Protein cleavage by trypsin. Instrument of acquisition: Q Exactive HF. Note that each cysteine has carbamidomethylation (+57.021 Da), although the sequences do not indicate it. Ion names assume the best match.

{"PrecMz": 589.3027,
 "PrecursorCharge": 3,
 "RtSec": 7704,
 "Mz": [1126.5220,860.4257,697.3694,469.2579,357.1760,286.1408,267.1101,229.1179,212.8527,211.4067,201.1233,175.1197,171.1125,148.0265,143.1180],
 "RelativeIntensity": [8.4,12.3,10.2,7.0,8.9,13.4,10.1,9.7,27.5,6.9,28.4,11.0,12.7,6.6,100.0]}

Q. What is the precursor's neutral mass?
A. Neutral mass = 3 × (m/z − 1.00728) = 1764.886 Da.

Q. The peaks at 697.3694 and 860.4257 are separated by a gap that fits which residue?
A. The gap comes to 163.0563. The residue that fits is tyrosine (Y), residue mass 163.0633.

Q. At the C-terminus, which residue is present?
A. Arginine, written R.

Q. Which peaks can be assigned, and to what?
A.
mz,ion
143.1180,a2
201.1233,int. LD-28
286.1408,b3
171.1125,b2
860.4257,y6
175.1197,y1
697.3694,y5
267.1101,int. EH
229.1179,int. LD
357.1760,int. DLAG
469.2579,y3

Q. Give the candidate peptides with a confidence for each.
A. GLDLAGIEHYLDFFR - 99%

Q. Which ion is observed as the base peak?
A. m/z: 143.1180 | Ion: a2 | Description: the first 2 residues (GL), charge 1+, minus CO